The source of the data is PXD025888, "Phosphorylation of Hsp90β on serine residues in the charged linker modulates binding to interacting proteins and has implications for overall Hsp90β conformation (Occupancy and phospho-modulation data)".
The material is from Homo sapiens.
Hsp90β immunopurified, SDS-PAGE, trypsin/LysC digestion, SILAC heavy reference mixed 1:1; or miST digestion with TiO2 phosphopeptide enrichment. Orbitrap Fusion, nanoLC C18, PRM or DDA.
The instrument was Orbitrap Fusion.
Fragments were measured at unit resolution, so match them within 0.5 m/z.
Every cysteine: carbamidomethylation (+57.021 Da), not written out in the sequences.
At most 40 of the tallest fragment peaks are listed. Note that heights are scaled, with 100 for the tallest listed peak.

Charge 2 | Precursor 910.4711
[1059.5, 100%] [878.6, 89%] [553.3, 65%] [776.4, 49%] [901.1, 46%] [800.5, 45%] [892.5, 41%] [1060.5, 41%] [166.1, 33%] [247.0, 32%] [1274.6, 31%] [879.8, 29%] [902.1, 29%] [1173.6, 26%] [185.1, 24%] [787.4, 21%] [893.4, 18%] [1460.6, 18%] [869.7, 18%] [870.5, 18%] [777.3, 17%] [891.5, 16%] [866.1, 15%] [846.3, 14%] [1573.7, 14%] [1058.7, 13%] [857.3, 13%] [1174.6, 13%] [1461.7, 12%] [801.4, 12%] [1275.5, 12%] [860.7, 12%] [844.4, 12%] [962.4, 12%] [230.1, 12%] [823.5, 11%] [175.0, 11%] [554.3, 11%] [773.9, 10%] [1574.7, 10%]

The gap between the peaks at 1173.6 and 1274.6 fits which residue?
The two peaks differ by 101.0; this matches threonine (T), residue mass 101.0.

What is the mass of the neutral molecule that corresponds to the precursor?
Neutral mass: 1818.928 Da; formula: (m/z − 1.00728) × 2.

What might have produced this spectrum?
VM(+15.99)LGETNPADSK(+8.01)PGTIR(+10.01) - secure

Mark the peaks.
185.1 y(1) +R(+10.01), 553.3 y(5), 776.4 y(7) +SK(+8.01), 891.5 y(8) +D, 962.4 y(9) +A, 1059.5 y(10) +P, 1173.6 y(11) +N, 1274.6 y(12) +T, 1460.6 y(14) +GE, 1573.7 y(15) +L, 787.4 y(15) 2+, 247.0 b(2) +VM(+15.99), 901.1 precursor-H2O 2+, 554.3 y(5) isotope, 777.3 y(7) isotope, 1060.5 y(10) isotope, 1174.6 y(11) isotope, 1275.5 y(12) isotope, 1461.7 y(14) isotope, 1574.7 y(15) isotope

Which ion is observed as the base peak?
The peak at m/z 1059.5 is y(10): the last 10 residues (PADSKPGTIR), charge 1+.

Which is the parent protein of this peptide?
Putative nucleoside diphosphate kinase (NME2P1, O60361), residues 74 to 90 (other genes whose proteins hold it: 2).

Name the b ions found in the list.
b2.

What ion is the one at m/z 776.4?
That peak, m/z 776.4, is y(7): the last 7 residues (SKPGTIR), charge 1+.